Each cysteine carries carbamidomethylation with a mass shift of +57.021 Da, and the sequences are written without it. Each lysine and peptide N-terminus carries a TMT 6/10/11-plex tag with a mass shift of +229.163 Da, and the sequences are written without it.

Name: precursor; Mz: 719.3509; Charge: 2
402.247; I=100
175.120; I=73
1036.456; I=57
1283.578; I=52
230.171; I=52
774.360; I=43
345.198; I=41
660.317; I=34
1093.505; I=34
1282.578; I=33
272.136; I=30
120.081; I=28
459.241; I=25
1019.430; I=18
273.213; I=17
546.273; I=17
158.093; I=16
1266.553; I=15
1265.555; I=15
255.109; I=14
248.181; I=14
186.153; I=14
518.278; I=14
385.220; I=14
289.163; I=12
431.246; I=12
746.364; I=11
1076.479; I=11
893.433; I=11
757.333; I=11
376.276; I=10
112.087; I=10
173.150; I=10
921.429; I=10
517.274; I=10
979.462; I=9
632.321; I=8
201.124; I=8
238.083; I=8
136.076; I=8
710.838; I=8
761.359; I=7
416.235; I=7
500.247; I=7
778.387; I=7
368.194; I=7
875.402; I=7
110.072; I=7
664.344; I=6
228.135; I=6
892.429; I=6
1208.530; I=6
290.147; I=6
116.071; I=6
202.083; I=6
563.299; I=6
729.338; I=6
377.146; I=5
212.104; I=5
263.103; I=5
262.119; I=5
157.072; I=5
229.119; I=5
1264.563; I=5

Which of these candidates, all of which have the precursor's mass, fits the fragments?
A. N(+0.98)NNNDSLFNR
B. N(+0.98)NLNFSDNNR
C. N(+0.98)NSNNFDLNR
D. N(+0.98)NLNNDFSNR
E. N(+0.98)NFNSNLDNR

C, sequence N(+0.98)NSNNFDLNR.

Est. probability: 0.99
Ions assigned: {"immonium R-NH3": 112.087, "immonium F": 120.081, "y1-NH3": 158.093, "y1": 175.120, "internal-DL-CO": 201.124, "internal-NS": 202.083, "internal-LN": 228.135, "internal-DL": 229.119, "tag ion": 230.171, "internal-NF": 262.119, "internal-FD": 263.103, "y2-NH3": 272.136, "y2": 289.163, "b1": 345.198, "internal-NFD": 377.146, "y3-NH3": 385.220, "y3": 402.247, "a2": 431.246, "b2": 459.241, "y4-NH3": 500.247, "y4": 517.274, "a3": 518.278, "b3": 546.273, "a4": 632.321, "b4": 660.317, "y5": 664.344, "precursor-NH3++": 710.838, "a5": 746.364, "b5-NH3": 757.333, "y6-NH3": 761.359, "b5": 774.360, "y6": 778.387, "y7-NH3": 875.402, "y7": 892.429, "a6": 893.433, "b6": 921.429, "y8": 979.462, "b7-NH3": 1019.430, "b7": 1036.456, "y9-NH3": 1076.479, "y9": 1093.505}